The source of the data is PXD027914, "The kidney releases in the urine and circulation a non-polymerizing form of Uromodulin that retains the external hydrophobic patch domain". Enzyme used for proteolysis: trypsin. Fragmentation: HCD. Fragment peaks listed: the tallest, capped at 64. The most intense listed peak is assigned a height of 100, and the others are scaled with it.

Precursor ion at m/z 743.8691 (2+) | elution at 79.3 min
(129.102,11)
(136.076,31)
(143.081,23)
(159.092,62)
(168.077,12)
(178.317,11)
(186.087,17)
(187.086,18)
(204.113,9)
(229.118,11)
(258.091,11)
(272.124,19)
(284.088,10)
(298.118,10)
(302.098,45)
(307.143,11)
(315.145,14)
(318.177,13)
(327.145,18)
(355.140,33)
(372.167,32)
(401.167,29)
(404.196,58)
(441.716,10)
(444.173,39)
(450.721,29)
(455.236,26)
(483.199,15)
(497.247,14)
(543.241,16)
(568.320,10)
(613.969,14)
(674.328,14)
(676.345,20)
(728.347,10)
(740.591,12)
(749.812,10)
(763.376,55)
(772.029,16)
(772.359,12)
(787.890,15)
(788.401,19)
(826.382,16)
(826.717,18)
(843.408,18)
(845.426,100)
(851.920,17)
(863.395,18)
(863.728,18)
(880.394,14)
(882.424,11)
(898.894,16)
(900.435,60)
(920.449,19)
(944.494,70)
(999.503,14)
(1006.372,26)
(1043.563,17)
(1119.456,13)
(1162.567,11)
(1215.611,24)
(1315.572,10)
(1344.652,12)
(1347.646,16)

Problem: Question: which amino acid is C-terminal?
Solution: Lysine, symbol K.

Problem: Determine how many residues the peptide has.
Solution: The peptide is 14 residues long.

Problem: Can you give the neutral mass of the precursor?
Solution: Multiplying (m/z − 1.00728) by 2 gives a neutral mass of 1485.724 Da.

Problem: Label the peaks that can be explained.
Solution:
* 318.18 = y3 +GNK
* 455.24 = y4 +H
* 568.32 = y5 +L
* 788.40 = y7 +GY
* 845.43 = y8 +G
* 944.49 = y9 +V
* 1043.56 = y10 +V
* 1215.61 = y12 +GD
* 1344.65 = y13 +E
* 143.08 = b1 +(carb)-V
* 272.12 = b2 +E
* 444.17 = b4 +GD
* 543.24 = b5 +V
* 129.10 = y1-H2O
* 284.09 = internal EGD-H2O
* 302.10 = internal EGD
* 401.17 = internal EGDV
* 136.08 = Y immonium

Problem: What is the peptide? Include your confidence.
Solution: (carb)-VEGDVVGGYLHGNK (confidence 0.90)

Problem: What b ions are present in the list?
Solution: b1, b2, b4 and b5.